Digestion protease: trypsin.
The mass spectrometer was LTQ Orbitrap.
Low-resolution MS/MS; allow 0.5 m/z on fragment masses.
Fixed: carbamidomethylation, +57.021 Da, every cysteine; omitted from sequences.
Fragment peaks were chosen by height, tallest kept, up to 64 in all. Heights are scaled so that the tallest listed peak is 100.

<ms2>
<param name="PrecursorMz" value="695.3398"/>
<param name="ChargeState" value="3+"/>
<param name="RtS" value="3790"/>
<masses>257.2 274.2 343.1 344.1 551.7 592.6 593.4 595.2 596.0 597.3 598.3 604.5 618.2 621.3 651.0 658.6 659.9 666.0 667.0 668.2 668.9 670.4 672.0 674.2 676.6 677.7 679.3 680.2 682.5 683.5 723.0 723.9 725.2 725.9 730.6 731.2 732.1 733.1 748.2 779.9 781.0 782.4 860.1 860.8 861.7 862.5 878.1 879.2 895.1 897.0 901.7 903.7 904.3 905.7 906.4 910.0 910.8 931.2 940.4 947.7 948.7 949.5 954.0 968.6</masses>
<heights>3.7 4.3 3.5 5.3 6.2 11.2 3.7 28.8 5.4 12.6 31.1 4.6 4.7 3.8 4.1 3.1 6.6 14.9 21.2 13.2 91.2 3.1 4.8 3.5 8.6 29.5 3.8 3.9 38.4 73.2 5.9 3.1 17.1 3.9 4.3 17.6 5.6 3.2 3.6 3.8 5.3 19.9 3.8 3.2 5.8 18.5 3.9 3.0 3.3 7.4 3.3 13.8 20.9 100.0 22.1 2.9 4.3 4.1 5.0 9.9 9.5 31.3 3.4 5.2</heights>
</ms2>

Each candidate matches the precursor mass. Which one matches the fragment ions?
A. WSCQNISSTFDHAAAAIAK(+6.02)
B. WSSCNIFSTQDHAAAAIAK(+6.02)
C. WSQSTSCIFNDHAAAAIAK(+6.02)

B; WSSCNIFSTQDHAAAAIAK(+6.02). Matched b and y ion counts: 8 for A, 14 for B and 8 for C.

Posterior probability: 99%
Peak annotations:
- b2, 274.2
- y12^2, 595.2
- b10-H2O^2, 597.3
- b5-NH3, 618.2
- y7, 621.3
- y13^2, 668.9
- y14^2, 725.2
- b6-NH3, 731.2
- b6-NH3 M+1, 732.1
- b6, 748.2
- y15^2, 782.4
- y16^2, 862.5
- y17^2, 905.7
- y18^2, 949.5